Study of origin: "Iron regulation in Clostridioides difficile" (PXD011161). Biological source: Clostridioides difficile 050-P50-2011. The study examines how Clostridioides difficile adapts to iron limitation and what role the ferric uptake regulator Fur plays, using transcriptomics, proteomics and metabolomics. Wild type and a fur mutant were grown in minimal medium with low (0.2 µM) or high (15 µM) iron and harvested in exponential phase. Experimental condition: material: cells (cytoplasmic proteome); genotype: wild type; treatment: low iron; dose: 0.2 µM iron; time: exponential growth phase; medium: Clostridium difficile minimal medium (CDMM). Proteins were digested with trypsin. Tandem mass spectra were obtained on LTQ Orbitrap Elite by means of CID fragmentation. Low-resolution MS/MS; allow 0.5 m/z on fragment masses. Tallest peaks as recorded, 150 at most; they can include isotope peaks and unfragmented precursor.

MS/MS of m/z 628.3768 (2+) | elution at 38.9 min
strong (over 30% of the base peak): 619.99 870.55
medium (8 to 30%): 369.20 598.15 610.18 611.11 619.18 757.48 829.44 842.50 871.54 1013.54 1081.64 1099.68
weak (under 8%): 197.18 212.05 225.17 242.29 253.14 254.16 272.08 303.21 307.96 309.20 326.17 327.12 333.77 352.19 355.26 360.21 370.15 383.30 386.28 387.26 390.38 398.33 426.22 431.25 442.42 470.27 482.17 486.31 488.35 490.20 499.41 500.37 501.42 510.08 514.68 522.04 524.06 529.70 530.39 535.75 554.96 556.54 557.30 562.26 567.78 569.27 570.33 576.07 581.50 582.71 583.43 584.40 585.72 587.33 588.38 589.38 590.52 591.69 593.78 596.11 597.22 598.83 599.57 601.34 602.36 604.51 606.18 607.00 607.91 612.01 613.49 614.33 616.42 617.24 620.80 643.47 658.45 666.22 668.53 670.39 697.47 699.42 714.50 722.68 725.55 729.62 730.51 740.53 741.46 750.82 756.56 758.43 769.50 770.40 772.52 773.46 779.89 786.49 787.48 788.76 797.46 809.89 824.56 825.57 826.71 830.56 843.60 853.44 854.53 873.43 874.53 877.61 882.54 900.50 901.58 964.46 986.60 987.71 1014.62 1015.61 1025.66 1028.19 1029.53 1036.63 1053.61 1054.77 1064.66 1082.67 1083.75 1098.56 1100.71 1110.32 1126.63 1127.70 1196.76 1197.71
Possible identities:
1. RLISSTVIPNR, 99%
Calculated mass: 1254.7408 Da
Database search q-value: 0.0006
From protein: DNA-directed RNA polymerase subunit beta (rpoB, Q18CF1)
Residues: 155-165
Neutral mass: 1254.739 Da
Stretches of unproven order: S5-T6, P9-N10
Fragment matches:
369.20: y(3)-NH3
370.15: y(3)-NH3 isotope
386.28: y(3)
387.26: y(3) isotope
499.41: y(4)
500.37: y(4) isotope
619.18: parent-H2O++
658.45: b(6)
757.48: b(7)
758.43: b(7) isotope
769.50: y(7)-NH3
786.49: y(7)
787.48: y(7) isotope
842.50: a(8)
853.44: b(8)-NH3
870.55: b(8)
871.54: b(8) isotope
873.43: y(8)
874.53: y(8) isotope
986.60: y(9)
987.71: y(9) isotope
1081.64: b(10)
1099.68: y(10)
1100.71: y(10) isotope